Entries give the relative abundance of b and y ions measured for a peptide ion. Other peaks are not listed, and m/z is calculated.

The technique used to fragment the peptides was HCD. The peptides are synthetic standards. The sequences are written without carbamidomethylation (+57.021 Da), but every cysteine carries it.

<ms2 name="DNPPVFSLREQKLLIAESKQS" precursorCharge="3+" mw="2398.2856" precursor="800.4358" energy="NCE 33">
<Mz>106.050 230.077 234.108 327.130 362.203 424.183 449.235 578.278 649.315 762.399 762.912 865.494 875.483 939.028 988.567 1037.089 1085.615</Mz>
<i>4 100 29 9 15 3 21 10 27 16 4 11 15 12 15 58 34</i>
<annotation>"y1" "b2" "y2" "b3" "y3" "b4" "y4" "y5" "y6" "y7" "b13^2+" "y15^2+" "y8" "y16^2+" "y9" "y18^2+" "y19^2+"</annotation>
</ms2>

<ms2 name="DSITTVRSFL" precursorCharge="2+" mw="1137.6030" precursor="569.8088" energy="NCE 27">
<Mz>132.102 203.066 279.170 316.150 412.237 417.198 468.779 522.303 621.372 722.420 773.415 823.467 860.447 936.551 1007.516</Mz>
<i>5 12 3 8 3 12 5 12 18 42 5 100 5 9 7</i>
<annotation>"y1" "b2" "y2" "b3" "y7^2+" "b4" "y8^2+" "y4" "y5" "y6" "b7" "y7" "b8" "y8" "b9"</annotation>
</ms2>

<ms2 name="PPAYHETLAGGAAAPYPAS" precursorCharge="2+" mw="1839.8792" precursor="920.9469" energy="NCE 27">
<Mz>274.140 429.213 437.203 534.256 547.767 566.272 583.285 605.293 618.804 654.323 676.330 695.315 702.849 784.381 796.362 868.426 909.446 980.484 1037.505 1094.526 1165.564 1236.601 1307.638 1567.754</Mz>
<i>100 8 5 34 7 2 18 8 26 19 1 2 4 4 2 1 4 5 2 2 5 11 38 14</i>
<annotation>"y3" "b4" "y4" "y5" "b11^2+" "b5" "b12^2+" "y6" "b13^2+" "b14^2+" "y7" "b6" "b15^2+" "b16^2+" "b7" "b18^2+" "b8" "b9" "b10" "b11" "b12" "b13" "b14" "b16"</annotation>
</ms2>